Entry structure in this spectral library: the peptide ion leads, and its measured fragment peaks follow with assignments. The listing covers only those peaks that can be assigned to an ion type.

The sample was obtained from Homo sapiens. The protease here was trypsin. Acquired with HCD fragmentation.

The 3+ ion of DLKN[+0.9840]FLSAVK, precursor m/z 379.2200
120.081[199] = Imm-F, 129.102[425] = y1-H2O, 130.086[303] = y1-NH3, 131.081[104] = internal SA-CO, 147.112[488] = y1, 159.076[184] = internal SA, 201.123[406] = a2, 202.129[18] = a2 13C, 202.628[32] = y4++, 228.169[45] = y2-H2O,
229.118[31] = b2, 235.107[22] = internal N[+0.9840]F-CO, 244.128[92] = internal KN[+0.9840], 246.180[417] = y2, 258.144[31] = internal SAV, 263.101[20] = internal N[+0.9840]F, 317.216[193] = y3, 339.201[23] = b3-H2O, 357.212[97] = b3, 391.196[169] = internal KN[+0.9840]F,
404.249[999] = y4, 445.751[28] = y8-NH3++, 454.227[130] = b4-H2O, 472.239[296] = b4, 499.323[45] = y5-H2O, 504.281[40] = internal LKN[+0.9840]F, 517.336[43] = y5, 591.312[225] = a5, 601.296[91] = b5-H2O, 619.307[607] = b5
Est. probability: 0.90

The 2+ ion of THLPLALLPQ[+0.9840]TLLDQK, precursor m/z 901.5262
101.071[38] = Imm-Q, 110.071[53] = Imm-H, 129.103[191] = y1-H2O, 130.087[45] = y1-NH3, 147.112[93] = y1, 183.148[94] = internal LP-CO, 185.128[37] = internal LA, 197.129[38] = internal TL-H2O, 211.143[53] = internal LP, 215.139[46] = internal TL,
239.114[999] = b2, 258.145[41] = y2-NH3, 275.171[43] = y2, 282.179[105] = internal PLA, 334.185[33] = b3-H2O, 352.198[900] = b3, 395.266[147] = internal LPLA, 508.347[108] = internal PLALL, 669.350[76] = internal PQ[+0.9840]TLLD, 717.423[46] = y6,
943.513[483] = y8, 1056.590[42] = y9, 1240.714[43] = y11, 1450.851[454] = y13
Est. probability: 0.98